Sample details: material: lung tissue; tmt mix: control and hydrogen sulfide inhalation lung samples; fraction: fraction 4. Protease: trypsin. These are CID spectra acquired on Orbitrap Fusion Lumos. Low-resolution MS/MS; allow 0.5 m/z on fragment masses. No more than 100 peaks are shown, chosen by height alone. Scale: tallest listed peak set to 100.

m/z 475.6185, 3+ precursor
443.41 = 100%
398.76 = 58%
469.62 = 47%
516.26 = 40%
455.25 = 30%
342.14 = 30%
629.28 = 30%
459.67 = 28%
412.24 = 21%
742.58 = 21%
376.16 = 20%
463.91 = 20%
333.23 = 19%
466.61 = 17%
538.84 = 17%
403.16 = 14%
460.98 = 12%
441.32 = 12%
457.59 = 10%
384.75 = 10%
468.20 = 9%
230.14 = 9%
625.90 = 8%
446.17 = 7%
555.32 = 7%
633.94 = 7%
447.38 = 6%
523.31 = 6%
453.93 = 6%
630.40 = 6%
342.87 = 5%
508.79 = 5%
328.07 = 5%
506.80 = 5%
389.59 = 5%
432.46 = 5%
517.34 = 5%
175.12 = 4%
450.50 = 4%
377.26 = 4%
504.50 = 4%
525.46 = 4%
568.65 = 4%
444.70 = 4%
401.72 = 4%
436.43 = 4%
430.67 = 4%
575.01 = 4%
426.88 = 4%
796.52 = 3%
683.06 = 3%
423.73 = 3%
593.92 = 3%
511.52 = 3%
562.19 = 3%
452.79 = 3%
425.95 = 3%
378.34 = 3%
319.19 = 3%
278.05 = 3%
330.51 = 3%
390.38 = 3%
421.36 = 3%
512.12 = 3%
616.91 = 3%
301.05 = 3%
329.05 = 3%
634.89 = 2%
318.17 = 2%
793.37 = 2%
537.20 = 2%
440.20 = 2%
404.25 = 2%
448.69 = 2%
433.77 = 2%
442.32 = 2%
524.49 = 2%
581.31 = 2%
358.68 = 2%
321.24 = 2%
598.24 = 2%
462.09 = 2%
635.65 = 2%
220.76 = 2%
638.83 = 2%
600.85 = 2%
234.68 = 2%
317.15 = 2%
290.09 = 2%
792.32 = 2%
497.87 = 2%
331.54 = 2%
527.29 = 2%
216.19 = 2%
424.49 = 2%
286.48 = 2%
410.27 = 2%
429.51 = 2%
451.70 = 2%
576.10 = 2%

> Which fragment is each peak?
y1 +R (175.12) | y2 +D (290.09) | y3 +I (403.16) | y4 +I (516.26) | y5 +I (629.28) | b2 +[+229.1629]-TH (468.20) | b3 +S (555.32) | b4^2 +Q (342.14) | b5^2 +L (398.76) | b6^2 +I (455.25) | y9-H2O^2 (538.84) | a2 (440.20) | precursor-H2O^3 (469.62) | y3 isotope (404.25) | y4 isotope (517.34) | y5 isotope (630.40)

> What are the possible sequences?
[+229.1629]-THSQLIIIDR
Est. probability: 0.99

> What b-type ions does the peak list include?
b2, b3, b4, b5 and b6.